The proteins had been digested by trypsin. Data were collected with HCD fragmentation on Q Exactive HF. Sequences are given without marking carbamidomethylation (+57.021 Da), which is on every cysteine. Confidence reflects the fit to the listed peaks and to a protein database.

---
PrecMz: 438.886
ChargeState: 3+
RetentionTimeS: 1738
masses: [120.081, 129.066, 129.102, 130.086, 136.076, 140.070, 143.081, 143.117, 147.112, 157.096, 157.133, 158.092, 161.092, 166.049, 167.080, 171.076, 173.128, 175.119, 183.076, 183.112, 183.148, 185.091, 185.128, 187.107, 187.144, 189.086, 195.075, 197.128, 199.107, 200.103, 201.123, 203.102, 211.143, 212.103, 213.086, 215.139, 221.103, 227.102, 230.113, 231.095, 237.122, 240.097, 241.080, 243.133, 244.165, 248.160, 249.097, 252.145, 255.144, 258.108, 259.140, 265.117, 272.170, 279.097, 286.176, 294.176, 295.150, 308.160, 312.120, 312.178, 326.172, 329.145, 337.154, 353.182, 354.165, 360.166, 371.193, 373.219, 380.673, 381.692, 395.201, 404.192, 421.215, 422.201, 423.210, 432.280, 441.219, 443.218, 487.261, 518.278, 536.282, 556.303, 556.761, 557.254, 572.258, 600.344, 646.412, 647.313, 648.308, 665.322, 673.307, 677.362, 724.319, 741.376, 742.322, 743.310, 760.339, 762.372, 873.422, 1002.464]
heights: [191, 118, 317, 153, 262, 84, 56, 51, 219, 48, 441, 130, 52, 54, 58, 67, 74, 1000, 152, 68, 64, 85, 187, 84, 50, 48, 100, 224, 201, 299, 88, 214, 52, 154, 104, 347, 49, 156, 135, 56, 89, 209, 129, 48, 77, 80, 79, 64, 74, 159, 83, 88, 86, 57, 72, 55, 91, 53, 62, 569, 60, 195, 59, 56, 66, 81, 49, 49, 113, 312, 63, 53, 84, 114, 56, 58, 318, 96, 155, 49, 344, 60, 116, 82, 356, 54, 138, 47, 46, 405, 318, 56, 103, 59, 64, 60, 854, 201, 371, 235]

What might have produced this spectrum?
LAQEISTMEHR
Certainty: very strong
Other contenders: none

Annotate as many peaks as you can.
175.119 y(1), 760.339 y(6), 312.178 y(2), 157.133 a(2), 873.422 y(7), 572.258 y(4), 441.219 y(3), 673.307 y(5), 1002.464 y(8), 329.145 int(AQE), 185.128 b(2), 158.092 y(1)-NH3, 556.761 y(9)-H2O(2+), 380.673 y(6)(2+), 295.150 y(2)-NH3, 557.254 y(9)-NH3(2+), 742.322 y(6)-H2O, 743.310 y(6)-NH3, 337.154 y(5)(2+), 353.182 int(QEI-H2O), 423.210 y(3)-H2O, 371.193 int(QEI)
Likely co-fragmented peptide: LPEYTPR (2+), giving 211.143 b(2), 272.170 y(2), 373.219 y(3), 536.282 y(4), 665.322 y(5), 762.372 y(6)